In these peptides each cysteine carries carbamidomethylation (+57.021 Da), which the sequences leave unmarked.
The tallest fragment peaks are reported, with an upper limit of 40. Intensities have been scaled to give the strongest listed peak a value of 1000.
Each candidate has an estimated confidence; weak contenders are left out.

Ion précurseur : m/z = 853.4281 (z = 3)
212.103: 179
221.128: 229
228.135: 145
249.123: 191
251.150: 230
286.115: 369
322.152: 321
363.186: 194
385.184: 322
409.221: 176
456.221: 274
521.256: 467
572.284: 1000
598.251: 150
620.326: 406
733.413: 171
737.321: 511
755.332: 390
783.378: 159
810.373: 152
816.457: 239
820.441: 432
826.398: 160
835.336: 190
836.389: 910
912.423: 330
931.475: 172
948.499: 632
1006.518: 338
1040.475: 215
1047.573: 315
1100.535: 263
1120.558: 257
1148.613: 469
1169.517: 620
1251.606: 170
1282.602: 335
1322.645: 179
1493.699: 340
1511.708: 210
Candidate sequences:
* HGTIYPNEQELQTVQSIVSASEK | secure, 99%
PTMs: none
Share of listed intensity explained: 54%
Backbone bonds with an ion: 15 of 22
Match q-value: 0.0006
Measured neutral mass: 2557.262 Da
Residues whose order the peaks leave open: H1-I4, P6-N7, S19-A20, S21-K23
Peak assignments: 212.103 = int. PN, 228.135 = int. VQ, 363.186 = y3, 409.221 = b4, 521.256 = y5, 572.284 = b5, 620.326 = y6, 733.413 = y7, 783.378 = b7, 820.441 = y8, 912.423 = b8, 931.475 = y9-NH3, 948.499 = y9, 1040.475 = b9, 1047.573 = y10, 1148.613 = y11, 1169.517 = b10, 1282.602 = b11, 1493.699 = b13-H2O, 1511.708 = b13

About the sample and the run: Sample species: Nematostella vectensis. The digesting enzyme was trypsin. The mass spectrometer used for acquisition was Q Exactive. Where isotope peaks gave a fragment's charge, it was converted to its singly charged m/z.